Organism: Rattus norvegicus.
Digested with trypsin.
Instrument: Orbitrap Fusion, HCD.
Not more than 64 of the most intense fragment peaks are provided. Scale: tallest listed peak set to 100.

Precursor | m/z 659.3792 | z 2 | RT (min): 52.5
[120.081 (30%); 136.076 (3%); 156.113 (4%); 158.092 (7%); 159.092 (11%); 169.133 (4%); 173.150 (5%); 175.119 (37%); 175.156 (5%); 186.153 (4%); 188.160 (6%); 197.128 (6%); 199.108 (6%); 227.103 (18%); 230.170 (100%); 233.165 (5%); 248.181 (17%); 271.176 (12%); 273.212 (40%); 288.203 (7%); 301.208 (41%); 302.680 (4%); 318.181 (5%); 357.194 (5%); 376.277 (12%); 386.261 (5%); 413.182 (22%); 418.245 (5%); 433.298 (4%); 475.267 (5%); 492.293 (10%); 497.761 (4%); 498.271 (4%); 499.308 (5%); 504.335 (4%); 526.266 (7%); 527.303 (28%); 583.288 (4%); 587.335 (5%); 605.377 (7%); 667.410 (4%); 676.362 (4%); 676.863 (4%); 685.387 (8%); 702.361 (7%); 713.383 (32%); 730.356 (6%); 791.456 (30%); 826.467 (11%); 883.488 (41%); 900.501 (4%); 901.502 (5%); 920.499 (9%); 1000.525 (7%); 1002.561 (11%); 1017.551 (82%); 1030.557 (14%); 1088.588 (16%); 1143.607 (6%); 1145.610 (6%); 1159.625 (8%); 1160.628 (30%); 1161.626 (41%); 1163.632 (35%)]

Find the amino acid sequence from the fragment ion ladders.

Neutral mass 1316.744 Da (precursor m/z 659.3792, 2+).

Take water plus a proton (19.018) as the start and read the y series from the C-terminus:
y1 175.119: +156.101 = R
y2 288.203: +113.084 = L/I
y4 492.293: +204.090 = a gap consistent with F + G
y5 605.377: +113.084 = L/I
y6 791.456: +186.079 = W
y7 920.499: +129.043 = E
y8 1017.551: +97.052 = P
Spacing between the final y ion and MH+: 300.20 = A with the terminal +229.16

b ladder, read from the N-terminal end, beginning with a proton (1.007):
b1 301.208: +300.201 = A with the terminal +229.16
b3 527.303: +226.095 = a gap consistent with E + P
b4 713.383: +186.080 = W
b5 826.467: +113.084 = L/I
b6 883.488: +57.021 = G
b7 1030.557: +147.069 = F
From the final b ion to the whole peptide (MH+ minus water): 269.18 = a gap consistent with L/I + R

Peptide: [+229.1629]-APEWLGFIR | calculated mass: 1316.744 Da. Telling L from I takes more than these masses.

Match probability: 0.99
Labelled peaks: 120.08 immonium F, 158.09 y1-NH3+, 159.09 immonium W, 175.12 y1+, 199.11 internal PE-CO, 227.10 internal PE, 230.17 intact tag, 271.18 y2-NH3+, 273.21 a1+, 288.20 y2+, 301.21 b1+, 318.18 internal LGF, 357.19 internal WLG, 413.18 internal PEW, 418.25 y3-NH3+, 475.27 y4-NH3+, 492.29 y4+, 499.31 a3+, 526.27 internal PEWL, 527.30 b3+, 583.29 internal PEWLG, 605.38 y5+, 685.39 a4+, 713.38 b4+, 730.36 internal PEWLGF, 791.46 y6+, 826.47 b5+, 883.49 b6+, 920.50 y7+, 1000.53 y8-NH3+, 1002.56 a7+, 1017.55 y8+, 1030.56 b7+